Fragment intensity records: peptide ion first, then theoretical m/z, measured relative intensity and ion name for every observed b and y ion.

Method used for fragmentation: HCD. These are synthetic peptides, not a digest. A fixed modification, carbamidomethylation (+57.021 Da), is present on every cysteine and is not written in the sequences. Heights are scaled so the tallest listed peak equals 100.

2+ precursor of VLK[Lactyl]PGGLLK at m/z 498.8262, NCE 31
• 147.113 38 [y1]
• 213.160 22 [b2]
• 244.166 4 [y5++]
• 260.197 6 [y2]
• 292.692 1 [y6++]
• 373.281 3 [y3]
• 392.750 23 [y7++]
• 413.276 23 [b3]
• 425.773 1 [b8++]
• 430.302 3 [y4]
• 449.292 2 [y8++]
• 487.324 6 [y5]
• 584.377 100 [y6]
• 624.372 1 [b6]
• 784.493 38 [y7]
• 850.540 1 [b8]
• 897.577 6 [y8]

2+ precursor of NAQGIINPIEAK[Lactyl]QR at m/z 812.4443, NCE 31
• 175.119 80 [y1]
• 186.087 27 [b2]
• 303.178 28 [y2]
• 314.146 82 [b3]
• 371.167 35 [b4]
• 484.251 57 [b5]
• 514.280 59 [y8++]
• 574.331 47 [y4]
• 703.373 29 [y5]
• 808.431 10 [b8]
• 913.510 100 [y7]
• 1027.553 98 [y8]
• 1140.637 71 [y9]
• 1253.721 29 [y10]
• 1310.743 71 [y11]

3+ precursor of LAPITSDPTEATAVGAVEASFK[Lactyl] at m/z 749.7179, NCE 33
• 110.071 78 [y1++]
• 185.128 15 [b2]
• 219.134 100 [y1]
• 282.181 9 [b3]
• 366.202 79 [y2]
• 453.234 28 [y3]
• 1096.552 19 [b11]